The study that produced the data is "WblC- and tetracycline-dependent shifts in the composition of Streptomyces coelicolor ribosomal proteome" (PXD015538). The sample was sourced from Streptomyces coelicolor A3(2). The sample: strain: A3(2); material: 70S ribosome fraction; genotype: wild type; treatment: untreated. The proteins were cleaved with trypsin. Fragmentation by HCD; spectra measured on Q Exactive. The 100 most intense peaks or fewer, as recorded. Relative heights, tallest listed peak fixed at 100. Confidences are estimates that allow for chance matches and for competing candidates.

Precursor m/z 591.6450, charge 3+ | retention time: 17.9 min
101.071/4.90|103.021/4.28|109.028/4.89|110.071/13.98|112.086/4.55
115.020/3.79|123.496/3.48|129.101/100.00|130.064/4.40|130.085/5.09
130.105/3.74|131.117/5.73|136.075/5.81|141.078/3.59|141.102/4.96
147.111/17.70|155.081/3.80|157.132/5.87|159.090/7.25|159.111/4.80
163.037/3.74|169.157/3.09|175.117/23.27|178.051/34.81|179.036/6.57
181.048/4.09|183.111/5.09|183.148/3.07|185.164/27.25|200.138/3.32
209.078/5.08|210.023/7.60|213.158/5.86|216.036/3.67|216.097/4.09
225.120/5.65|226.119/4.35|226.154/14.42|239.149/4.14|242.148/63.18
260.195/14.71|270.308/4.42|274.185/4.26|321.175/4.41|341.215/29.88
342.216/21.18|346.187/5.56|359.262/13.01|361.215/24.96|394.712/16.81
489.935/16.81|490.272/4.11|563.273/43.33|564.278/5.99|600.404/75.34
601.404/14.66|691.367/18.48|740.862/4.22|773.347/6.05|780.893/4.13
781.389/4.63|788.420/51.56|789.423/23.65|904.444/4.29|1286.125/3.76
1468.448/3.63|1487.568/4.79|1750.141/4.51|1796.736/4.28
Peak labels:
  175.117 y1 +R
  274.185 y2 +V
  361.215 y3 +S
  563.273 y5 +SD
  691.367 y6 +K
  346.187 y6^2
  788.420 y7 +P
  394.712 y7^2
  213.158 b2 +LV
  185.164 a2
  101.071 immonium Q
  112.086 immonium R-17
  159.090 immonium W
  564.278 y5 iso1
  789.423 y7 iso1
First choice: LVKNTQWDPKSDSVR (0.99)
Monoisotopic mass: 1771.9217 Da
Intensity explained: 30%
Backbone bonds with an ion: 7 of 14
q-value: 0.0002
Observed mass: 1771.913 Da
Residues the ladder does not order: L1-V2, K3-D8, S11-D12